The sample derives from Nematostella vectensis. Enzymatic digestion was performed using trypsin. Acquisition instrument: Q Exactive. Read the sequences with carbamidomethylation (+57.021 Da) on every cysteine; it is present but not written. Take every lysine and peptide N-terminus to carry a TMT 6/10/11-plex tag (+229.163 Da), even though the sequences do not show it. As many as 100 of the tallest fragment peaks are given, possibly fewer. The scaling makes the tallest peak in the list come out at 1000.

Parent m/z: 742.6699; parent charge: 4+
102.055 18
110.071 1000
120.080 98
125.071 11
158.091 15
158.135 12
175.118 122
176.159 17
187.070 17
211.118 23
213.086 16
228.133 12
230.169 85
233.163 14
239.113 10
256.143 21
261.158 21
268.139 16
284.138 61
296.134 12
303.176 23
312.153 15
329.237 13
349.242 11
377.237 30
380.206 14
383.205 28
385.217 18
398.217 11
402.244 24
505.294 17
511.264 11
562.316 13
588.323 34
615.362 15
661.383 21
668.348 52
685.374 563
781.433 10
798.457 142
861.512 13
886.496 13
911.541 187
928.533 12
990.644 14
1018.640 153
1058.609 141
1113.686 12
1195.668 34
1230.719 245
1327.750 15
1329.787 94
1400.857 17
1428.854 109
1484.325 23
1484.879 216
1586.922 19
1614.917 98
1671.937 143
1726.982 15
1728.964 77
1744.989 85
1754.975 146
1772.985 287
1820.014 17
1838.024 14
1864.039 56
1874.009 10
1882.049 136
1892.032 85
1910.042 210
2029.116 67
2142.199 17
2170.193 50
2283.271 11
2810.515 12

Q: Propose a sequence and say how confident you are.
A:
* FQGVKPDVVGEGTHFLIPWVQR (99%)

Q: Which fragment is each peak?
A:
102.055: immonium E
110.071: immonium H
120.080: immonium F
158.091: y1-NH3+
175.118: y1+
187.070: internal GE
211.118: internal TH-CO
213.086: internal PD
228.133: internal VQ
230.169: cleaved tag
233.163: internal FL-CO
239.113: internal TH
256.143: internal PW-CO
261.158: internal FL
284.138: internal PW
296.134: internal GTH
303.176: y2+
312.153: internal PDV
349.242: a1+
377.237: b1+
383.205: internal PWV
385.217: y3-NH3+
398.217: internal HFL
402.244: y3+
505.294: b2+
511.264: internal PWVQ
562.316: b3+
588.323: y4+
661.383: b4+
668.348: y5-NH3+
685.374: y5+
781.433: y6-NH3+
798.457: y6+
911.541: y7+
990.644: a5+
1018.640: b5+
1058.609: y8+
1195.668: y9+
1230.719: b7+
1329.787: b8+
1400.857: a9+
1428.854: b9+
1484.325: parent++
1586.922: a11+
1614.917: b11+
1671.937: b12+
1744.989: a13+
1754.975: b13-H2O+
1772.985: b13+
1882.049: a14+
1892.032: b14-H2O+
1910.042: b14+
2142.199: a16+
2170.193: b16+
2283.271: b17+

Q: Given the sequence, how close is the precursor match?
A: The calculated m/z comes out at 742.6707, for an error of -1.1 ppm.

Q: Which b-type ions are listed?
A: b1, b2, b3, b4, b5, b7, b8, b9, b11, b12, b13, b14, b16 and b17.

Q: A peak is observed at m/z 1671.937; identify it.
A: m/z 1671.937 is due to b12+, that is, the first 12 residues (FQGVKPDVVGEG), charge 1+.

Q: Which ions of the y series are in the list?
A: y1, y2, y3, y4, y5, y6, y7, y8 and y9.